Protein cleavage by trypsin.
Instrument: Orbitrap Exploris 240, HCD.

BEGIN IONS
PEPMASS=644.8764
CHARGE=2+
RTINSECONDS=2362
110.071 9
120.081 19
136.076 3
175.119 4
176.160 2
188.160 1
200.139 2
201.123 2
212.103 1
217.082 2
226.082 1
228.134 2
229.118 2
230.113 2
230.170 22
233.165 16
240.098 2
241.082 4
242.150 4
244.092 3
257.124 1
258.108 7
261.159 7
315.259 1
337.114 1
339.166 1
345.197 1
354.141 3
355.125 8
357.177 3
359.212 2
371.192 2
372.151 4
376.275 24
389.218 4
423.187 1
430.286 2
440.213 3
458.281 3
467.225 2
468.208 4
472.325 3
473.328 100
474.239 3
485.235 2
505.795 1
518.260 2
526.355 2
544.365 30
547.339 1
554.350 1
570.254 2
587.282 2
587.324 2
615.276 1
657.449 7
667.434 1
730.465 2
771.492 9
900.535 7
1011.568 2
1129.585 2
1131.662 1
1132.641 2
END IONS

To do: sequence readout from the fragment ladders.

The precursor has m/z 644.8764 and charge 2+, which gives a neutral mass of 1287.738 Da.

The y ions, taken from the C-terminus, build up from water plus a proton (19.018):
y1 376.275: +357.257 = K(+229.16)
y2 473.328: +97.053 = P
y3 544.365: +71.037 = A
y4 657.449: +113.084 = L/I
y5 771.492: +114.043 = N
y6 900.535: +129.043 = E
Mass difference, last y ion to MH+: 388.21 = residues left unassigned

In the b series, reading runs from the N-terminus and begins at a proton (1.007):
b2 261.159: +260.152 = a gap that fits F + L/I (order open)
b3 389.218: +128.059 = Q
b4 518.260: +129.042 = E

From these steps alone: [gap 260.152]QENLAPK(+229.16). Each L may be isoleucine.

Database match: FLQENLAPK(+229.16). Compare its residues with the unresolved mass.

Gap 260.152 -> FL (260.152)
The whole peptide comes to 1287.739 Da, against 1287.738 measured.

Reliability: 99%
Fragment ions: 473.328: y2; 544.365: y3; 376.275: y1; 230.170: tag ion; 120.081: immonium F; 233.165: a2; 771.492: y5; 657.449: y4; 258.108: int(QE); 261.159: b2; 900.535: y6; 372.151: int(QEN); 389.218: b3; 242.150: int(LQ); 354.141: int(QEN-H2O); 244.092: int(EN); 357.177: int(ENL); 526.355: y3-H2O; 518.260: b4; 228.134: int(NL); 371.192: int(LQE); 230.113: int(QE-CO); 485.235: int(LQEN); 240.098: int(QE-H2O); 1011.568: y7-NH3; 200.139: int(NL-CO); 615.276: b5-NH3; 505.795: y7-H2O++; 339.166: int(ENL-H2O); 226.082: int(EN-H2O)